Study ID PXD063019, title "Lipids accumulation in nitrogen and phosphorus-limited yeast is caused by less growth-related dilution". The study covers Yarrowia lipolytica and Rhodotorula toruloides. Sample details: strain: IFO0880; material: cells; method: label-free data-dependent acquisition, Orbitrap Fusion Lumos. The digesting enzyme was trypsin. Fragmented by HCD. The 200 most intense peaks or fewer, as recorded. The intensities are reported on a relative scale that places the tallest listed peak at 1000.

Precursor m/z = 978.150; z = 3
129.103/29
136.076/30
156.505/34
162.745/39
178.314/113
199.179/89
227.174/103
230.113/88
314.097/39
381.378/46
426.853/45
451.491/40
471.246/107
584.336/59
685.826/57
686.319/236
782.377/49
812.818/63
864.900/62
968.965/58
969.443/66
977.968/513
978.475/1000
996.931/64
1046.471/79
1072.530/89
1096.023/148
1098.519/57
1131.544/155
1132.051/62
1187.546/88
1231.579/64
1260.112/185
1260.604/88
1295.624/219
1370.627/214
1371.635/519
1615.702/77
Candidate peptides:
- SAALAGSLAVVEQNDLYRPGQAGESWDK [90%]
Share of listed intensity explained: 21% | Source protein: BY PROTMAP: gi|647394883|emb|CDR36117.1| RHTO0S01e14576g1_1 [Rhodosporidium toruloides] (FGENESH: predicted gene_1.206, A0A0K3C7C5) | Taxon: Rhodotorula toruloides
Fragment matches: 1096.023 y19++, 1131.544 y20++, 1231.579 y22++, 1260.112 y23++, 1295.624 y24++, 230.113 b3, 129.103 y1-H2O, 136.076 imm. Y, 1132.051 y20++ isotope, 1260.604 y23++ isotope